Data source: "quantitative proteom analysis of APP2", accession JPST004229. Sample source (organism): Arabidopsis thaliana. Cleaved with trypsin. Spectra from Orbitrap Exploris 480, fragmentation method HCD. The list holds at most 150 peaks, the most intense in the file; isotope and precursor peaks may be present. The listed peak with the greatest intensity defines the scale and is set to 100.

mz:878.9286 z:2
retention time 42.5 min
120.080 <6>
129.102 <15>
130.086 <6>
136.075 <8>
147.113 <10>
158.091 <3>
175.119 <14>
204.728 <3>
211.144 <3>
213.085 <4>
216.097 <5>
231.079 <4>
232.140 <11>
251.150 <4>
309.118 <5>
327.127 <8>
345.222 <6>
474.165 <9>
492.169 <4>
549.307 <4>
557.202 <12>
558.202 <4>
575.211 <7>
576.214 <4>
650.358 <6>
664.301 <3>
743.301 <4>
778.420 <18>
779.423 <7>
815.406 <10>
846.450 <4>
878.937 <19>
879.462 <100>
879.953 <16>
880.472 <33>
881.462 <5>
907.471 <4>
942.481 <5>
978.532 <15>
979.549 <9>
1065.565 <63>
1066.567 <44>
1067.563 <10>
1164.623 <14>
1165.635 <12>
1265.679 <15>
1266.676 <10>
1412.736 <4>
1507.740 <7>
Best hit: ESQM[Oxidation]TVSVTGATGFIGR
Match confidence: 0.99
Modified residues: oxidation on M4 | Mass error: -2.0 ppm | Bond coverage: 11 of 16 | Neutral mass: 1755.843 Da | Stretches of unproven order: E1-Q3, V8-T9, G10-A11, G13-F14
Explained peaks:
120.080,Imm-F
158.091,y1-NH3
175.119,y1
216.097,SQ internal
232.140,y2
327.127,b3-H2O
345.222,y3
474.165,b4-H2O
492.169,b4
549.307,y5
575.211,b5-H2O
576.214,b5-H2O iso1
650.358,y6
778.420,y8
779.423,y8 iso1
978.532,y10
1065.565,y11
1066.567,y11 iso1
1067.563,y11 iso2
1164.623,y12
1165.635,y12 iso1
1265.679,y13
1266.676,y13 iso1
1412.736,y14